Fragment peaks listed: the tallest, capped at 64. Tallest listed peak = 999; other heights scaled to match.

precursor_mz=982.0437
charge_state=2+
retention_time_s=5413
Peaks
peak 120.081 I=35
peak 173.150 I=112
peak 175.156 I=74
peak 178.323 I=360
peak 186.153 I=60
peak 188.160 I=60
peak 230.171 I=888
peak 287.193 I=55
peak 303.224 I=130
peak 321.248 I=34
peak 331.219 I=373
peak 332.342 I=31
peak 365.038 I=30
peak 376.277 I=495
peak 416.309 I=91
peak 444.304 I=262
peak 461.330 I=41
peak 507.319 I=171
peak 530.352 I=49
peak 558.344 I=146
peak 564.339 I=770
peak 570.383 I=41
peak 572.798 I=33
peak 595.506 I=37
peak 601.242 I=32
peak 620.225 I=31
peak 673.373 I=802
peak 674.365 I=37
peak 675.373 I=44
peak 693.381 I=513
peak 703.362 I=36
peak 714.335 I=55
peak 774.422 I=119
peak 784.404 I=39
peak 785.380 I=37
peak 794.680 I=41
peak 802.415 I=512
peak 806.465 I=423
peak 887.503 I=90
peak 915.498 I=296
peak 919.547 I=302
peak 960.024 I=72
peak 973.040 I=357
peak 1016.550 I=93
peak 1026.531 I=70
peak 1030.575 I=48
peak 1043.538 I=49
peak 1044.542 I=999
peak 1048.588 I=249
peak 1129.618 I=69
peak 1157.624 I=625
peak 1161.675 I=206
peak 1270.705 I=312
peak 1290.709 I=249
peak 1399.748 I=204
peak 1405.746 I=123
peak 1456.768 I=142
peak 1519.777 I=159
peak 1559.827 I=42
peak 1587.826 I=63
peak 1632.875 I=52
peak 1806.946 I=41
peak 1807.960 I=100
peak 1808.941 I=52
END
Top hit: [TMT6plex]-TLNDELEIIEGMK[TMT6plex]
Confidence in the match: confident
PTMs: a TMT 6/10/11-plex tag on the N-terminus and a TMT 6/10/11-plex tag on K13
Molecular formula: C80[13C]8H149N17[15N]2O28S
Calculated mass: 1962.0749 Da
Precursor error: -1.1 ppm
Bond coverage: 12 of 12
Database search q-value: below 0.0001
Protein: 60 kDa heat shock protein, mitochondrial (HSPD1, P10809)
Residues: 206-218
Organism: Homo sapiens
Observed mass: 1962.073 Da
Ion assignments: 1044.542 is b7, 230.171 is whole tag, 673.373 is b4, 564.339 is y3, 1157.624 is b8, 693.381 is y4, 802.415 is b5, 376.277 is y1, 806.465 is y5, 331.219 is b1, 973.040 is precursor-H2O++, 1270.705 is b9, 919.547 is y6, 915.498 is b6, 444.304 is b2, 1048.588 is y7, 1290.709 is y9, 1161.675 is y8, 1399.748 is b10, 507.319 is y2, 1519.777 is y11, 558.344 is b3, 1456.768 is b11, 303.224 is a1, 1405.746 is y10, 774.422 is a5, 1016.550 is a7, 416.309 is a2, 887.503 is a6, 1026.531 is b7-H2O, 1587.826 is b12, 1632.875 is y12, 530.352 is a3, 1030.575 is y7-H2O, 675.373 is y4-H2O, 1559.827 is a12, 784.404 is b5-H2O, 785.380 is b5-NH3

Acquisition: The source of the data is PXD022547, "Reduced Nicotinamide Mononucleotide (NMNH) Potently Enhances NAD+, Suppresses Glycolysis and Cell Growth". Species of origin: Homo sapiens. Recorded for this sample: material: cultured cells. The proteins were cleaved with trypsin. The peptide ions were fragmented by HCD; the mass spectrometer was Orbitrap Fusion Lumos.